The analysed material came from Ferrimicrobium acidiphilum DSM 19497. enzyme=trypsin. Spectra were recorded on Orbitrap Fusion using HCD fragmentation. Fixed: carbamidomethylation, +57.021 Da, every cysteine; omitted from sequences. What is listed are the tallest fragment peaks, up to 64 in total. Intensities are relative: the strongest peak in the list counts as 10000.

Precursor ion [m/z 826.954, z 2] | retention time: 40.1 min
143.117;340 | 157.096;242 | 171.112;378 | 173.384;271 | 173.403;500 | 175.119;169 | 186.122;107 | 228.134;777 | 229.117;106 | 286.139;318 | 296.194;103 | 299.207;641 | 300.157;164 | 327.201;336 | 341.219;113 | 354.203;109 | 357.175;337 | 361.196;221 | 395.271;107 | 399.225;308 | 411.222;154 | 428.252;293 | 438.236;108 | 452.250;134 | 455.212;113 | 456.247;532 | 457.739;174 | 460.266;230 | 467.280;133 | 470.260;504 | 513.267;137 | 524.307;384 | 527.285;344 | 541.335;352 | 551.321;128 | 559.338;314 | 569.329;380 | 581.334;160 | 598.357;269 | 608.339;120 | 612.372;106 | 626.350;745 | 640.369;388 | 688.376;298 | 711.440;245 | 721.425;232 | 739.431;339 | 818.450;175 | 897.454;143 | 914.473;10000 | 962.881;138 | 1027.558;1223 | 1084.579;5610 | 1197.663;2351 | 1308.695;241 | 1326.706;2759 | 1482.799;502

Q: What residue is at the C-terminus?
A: Arginine, symbol R.

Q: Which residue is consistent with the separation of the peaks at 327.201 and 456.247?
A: For a gap of 129.046, the match is glutamate (E), with residue mass 129.043.

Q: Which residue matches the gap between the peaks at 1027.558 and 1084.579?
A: The match is glycine (G): gap 57.021, residue mass 57.021.

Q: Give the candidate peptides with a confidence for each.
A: AVGVELGIPEEVVWR 0.99

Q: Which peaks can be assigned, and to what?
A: 143.12 = a2, 157.10 = internal-VG, 171.11 = b2, 175.12 = y1, 228.13 = b3, 229.12 = internal-VE, 286.14 = internal-GVE, 299.21 = a4, 300.16 = internal-ELG, 327.20 = b4, 361.20 = y2, 399.23 = internal-GVEL, 428.25 = a5, 438.24 = b5-H2O, 455.21 = internal-PEEV, 456.25 = b5, 457.74 = y7++, 460.27 = y3, 541.34 = a6, 551.32 = b6-H2O, 559.34 = y4, 569.33 = b6, 598.36 = a7, 608.34 = b7-H2O, 626.35 = b7, 688.38 = y5, 711.44 = a8, 721.43 = b8-H2O, 739.43 = b8, 897.45 = y7-NH3, 914.47 = y7, 1027.56 = y8, 1084.58 = y9, 1197.66 = y10, 1308.70 = y11-H2O, 1326.71 = y11, 1482.80 = y13

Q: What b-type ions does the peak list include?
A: b2, b3, b4, b5, b6, b7 and b8.

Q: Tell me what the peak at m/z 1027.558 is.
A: The peak at m/z 1027.558 is assigned to y8, which represents the last 8 residues (IPEEVVWR), charge 1+.

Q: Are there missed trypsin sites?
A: Count: 0.